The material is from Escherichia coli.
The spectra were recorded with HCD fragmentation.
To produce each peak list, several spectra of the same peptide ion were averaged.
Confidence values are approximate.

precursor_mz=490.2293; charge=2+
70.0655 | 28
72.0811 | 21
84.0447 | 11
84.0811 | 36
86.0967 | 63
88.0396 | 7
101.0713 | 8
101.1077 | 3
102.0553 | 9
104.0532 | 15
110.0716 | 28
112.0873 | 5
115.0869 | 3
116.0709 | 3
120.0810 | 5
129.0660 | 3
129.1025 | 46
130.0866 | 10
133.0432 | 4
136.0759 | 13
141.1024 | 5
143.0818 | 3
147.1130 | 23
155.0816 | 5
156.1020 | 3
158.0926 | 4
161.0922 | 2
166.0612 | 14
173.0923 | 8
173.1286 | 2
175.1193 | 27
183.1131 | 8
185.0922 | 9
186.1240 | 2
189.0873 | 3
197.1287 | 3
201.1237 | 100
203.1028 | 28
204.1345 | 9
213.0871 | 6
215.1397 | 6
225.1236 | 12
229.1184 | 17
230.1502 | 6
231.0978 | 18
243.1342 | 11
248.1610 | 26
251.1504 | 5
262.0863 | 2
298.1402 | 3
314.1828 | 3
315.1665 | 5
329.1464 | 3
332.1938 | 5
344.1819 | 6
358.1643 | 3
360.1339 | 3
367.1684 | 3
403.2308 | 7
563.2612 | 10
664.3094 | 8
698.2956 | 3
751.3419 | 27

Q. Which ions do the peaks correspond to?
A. 147.1130 y1 +K; 204.1345 y2 +G; 332.1938 y3 +Q; 403.2308 y4 +A; 563.2612 y5 +C(+57.02); 664.3094 y6 +T; 751.3419 y7 +S; 229.1184 b2 +DL; 129.1025 y1-H2O; 130.0866 y1-NH3; 186.1240 y2-H2O; 314.1828 y3-H2O; 315.1665 y3-NH3; 367.1684 y7-H2O++; 298.1402 b3-H2O; 88.0396 a1; 201.1237 a2; 360.1339 C(+57.02)AQ internal; 84.0447 Q-NH3 immonium; 84.0811 K-NH3 immonium; 86.0967 L/I immonium; 101.0713 Q immonium; 101.1077 K immonium; 133.0432 C(cam) immonium

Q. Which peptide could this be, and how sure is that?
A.
  DLSTC(+57.02)AQGK [99%]

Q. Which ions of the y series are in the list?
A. y1, y2, y3, y4, y5, y6 and y7.